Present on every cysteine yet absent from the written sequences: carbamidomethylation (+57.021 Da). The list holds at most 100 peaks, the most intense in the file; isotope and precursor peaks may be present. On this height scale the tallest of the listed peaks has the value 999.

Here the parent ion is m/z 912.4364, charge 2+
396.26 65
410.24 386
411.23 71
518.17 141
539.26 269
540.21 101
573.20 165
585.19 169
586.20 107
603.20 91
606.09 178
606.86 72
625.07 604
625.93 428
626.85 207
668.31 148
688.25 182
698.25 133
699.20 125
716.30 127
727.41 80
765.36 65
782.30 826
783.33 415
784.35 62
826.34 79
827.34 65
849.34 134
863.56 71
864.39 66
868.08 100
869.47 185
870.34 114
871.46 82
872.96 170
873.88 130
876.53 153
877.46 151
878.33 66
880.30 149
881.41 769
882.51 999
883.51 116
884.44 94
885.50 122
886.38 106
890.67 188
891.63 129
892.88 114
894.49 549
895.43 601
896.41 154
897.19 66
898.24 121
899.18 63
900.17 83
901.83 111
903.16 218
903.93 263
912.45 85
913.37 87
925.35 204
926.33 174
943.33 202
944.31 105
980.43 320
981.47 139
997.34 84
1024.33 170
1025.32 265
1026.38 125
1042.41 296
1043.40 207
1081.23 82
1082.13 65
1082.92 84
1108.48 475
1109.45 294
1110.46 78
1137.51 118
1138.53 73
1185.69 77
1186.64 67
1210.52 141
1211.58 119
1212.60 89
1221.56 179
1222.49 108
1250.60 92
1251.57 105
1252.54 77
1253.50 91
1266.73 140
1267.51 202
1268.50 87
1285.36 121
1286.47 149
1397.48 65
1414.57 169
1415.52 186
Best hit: EETNEIQVVNEEPQR(+10)
ID confidence: high
PTMs: a heavy SILAC label on R15; Calculated mass: 1822.8573 Da; Mass error: +0.5 ppm; Bonds covered: 8 of 14; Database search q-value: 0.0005; Species: Homo sapiens; Observed mass: 1822.858 Da
Interpreted peaks:
  410.24 y3
  411.23 y3 iso1
  539.26 y4
  540.21 y4 iso1
  585.19 b5-H2O
  603.20 b5
  668.31 y5
  688.25 a6
  698.25 b6-H2O
  716.30 b6
  765.36 y6-NH3
  782.30 y6
  783.33 y6 iso1
  826.34 b7-H2O
  881.41 y7
  925.35 b8-H2O
  943.33 b8
  944.31 b8 iso1
  980.43 y8
  981.47 y8 iso1
  1042.41 b9
  1043.40 b9 iso1
  1108.48 y9
  1109.45 y9 iso1
  1221.56 y10
  1222.49 y10 iso1
  1267.51 b11-H2O
  1397.48 b12-NH3
  1414.57 b12
  1415.52 b12 iso1

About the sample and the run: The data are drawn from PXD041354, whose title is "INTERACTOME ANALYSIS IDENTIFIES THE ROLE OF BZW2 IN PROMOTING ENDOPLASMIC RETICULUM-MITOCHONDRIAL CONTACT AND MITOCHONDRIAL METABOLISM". Sample organism: Homo sapiens. Recorded for this sample: strain: HEK293; material: cells; genotype: stable BZW2 expression; extract: anti-FLAG immunoprecipitation. Peptides were produced with trypsin as the protease. These are CID spectra acquired on Orbitrap Fusion. Fragment m/z values are accurate only to about 0.5.